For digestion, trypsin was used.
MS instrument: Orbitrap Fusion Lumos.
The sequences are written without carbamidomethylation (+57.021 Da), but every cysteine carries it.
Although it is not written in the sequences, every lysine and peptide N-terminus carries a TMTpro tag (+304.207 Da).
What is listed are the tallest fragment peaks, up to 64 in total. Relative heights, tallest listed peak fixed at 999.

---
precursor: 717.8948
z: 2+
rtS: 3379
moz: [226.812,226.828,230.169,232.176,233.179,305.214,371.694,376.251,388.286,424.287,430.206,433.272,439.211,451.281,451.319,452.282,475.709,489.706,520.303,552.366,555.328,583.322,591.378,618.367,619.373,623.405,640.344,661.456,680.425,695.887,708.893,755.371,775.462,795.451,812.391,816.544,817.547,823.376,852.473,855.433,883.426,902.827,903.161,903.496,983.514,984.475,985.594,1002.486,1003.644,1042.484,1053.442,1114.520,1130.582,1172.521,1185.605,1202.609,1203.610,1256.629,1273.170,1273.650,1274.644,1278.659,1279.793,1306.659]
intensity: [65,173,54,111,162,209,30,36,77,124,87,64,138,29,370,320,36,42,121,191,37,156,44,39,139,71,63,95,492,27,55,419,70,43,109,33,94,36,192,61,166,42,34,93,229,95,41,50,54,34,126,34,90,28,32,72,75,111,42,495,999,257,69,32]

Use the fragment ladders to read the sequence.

The neutral mass calculated from the precursor m/z 717.8948 and charge 2+ is 1433.775 Da.

The y series is read from the C-terminus and starts from water plus a proton (19.018):
y1 451.319: +432.301 = K(+304.21)
y2 552.366: +101.047 = T
y3 623.405: +71.039 = A
y4 680.425: +57.020 = G
y5 795.451: +115.026 = D
y6 852.473: +57.022 = G
y7 983.514: +131.041 = M
How far from the last y ion to MH+? 451.27 = F with the terminal +304.21

The b series is read from the N-terminus and starts from a proton (1.007):
b1 452.282: +451.275 = F with the terminal +304.21
b2 583.322: +131.040 = M
b3 640.344: +57.022 = G
b4 755.371: +115.027 = D
b5 812.391: +57.020 = G
b6 883.426: +71.035 = A
b7 984.475: +101.049 = T
End of the b ladder to MH+ - H2O: 432.30 = K(+304.21)

FMGDGATK matches; calculated mass 1433.783 Da.

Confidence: 90%
Assignments:
  305.214 cleaved tag
  424.287 a1
  451.319 y1
  452.282 b1
  552.366 y2
  555.328 a2
  583.322 b2
  623.405 y3
  640.344 b3
  680.425 y4
  708.893 p-H2O^2+
  755.371 b4
  795.451 y5
  812.391 b5
  852.473 y6
  855.433 a6
  883.426 b6
  983.514 y7
  984.475 b7
Probably co-isolated: QSVVGPIK/2 at m/z 718.46, with b2 520.303, b3 619.373, y3 661.456, b5 775.462, y5 817.547, b7 985.594, y7 1003.644